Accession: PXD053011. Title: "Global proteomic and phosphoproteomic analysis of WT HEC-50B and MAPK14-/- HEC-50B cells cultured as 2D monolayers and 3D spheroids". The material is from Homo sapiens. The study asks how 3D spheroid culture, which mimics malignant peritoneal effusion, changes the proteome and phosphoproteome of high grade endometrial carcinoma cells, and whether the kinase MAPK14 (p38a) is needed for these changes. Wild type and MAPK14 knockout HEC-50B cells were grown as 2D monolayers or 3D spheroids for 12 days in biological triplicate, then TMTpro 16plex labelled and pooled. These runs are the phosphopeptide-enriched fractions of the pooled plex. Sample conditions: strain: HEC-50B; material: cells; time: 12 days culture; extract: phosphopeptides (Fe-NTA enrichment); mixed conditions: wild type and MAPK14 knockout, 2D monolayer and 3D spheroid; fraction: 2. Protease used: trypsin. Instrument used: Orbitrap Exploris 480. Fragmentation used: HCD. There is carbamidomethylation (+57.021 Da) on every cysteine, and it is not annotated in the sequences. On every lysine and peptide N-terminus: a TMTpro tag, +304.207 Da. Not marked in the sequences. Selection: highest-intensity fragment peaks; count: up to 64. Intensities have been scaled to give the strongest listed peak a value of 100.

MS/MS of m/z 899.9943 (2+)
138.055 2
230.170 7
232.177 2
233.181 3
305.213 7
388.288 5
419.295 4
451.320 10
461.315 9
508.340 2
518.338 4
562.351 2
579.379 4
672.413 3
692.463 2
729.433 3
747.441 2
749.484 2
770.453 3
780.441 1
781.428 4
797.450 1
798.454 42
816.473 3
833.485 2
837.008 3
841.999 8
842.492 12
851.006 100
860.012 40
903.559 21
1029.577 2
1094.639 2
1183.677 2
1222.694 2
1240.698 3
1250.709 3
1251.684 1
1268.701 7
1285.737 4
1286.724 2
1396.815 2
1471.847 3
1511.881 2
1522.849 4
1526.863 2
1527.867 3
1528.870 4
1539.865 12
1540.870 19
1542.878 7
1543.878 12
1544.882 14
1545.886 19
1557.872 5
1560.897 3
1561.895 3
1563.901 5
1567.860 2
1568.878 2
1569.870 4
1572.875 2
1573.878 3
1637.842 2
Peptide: RGPGGS[+79.9663]PGGLQK, 99%
Modifications: phosphorylation on S6 | Calculated monoisotopic mass: 1797.9748 Da | Precursor error: -0.4 ppm | Explained intensity: 45% | Cleavages seen: 9 of 11 | Source protein: Protein phosphatase 1 regulatory subunit 14A (PPP1R14A, Q96A00) | Protein positions: 21-32 | Species: Homo sapiens | Measured neutral mass: 1797.974 Da | Order not fixed by the main ion series: P3-G4, P7-G8
Peaks accounted for: 851.006 = prec-H3PO4++, 798.454 = b6-H3PO4, 903.559 = y6, 451.320 = y1, 461.315 = b1, 305.213 = tag ion, 518.338 = b2, 579.379 = y2, 672.413 = b4, 729.433 = b5, 1240.698 = y11-H3PO4, 692.463 = y3, 749.484 = y4, 562.351 = y2-NH3, 1183.677 = y10-H3PO4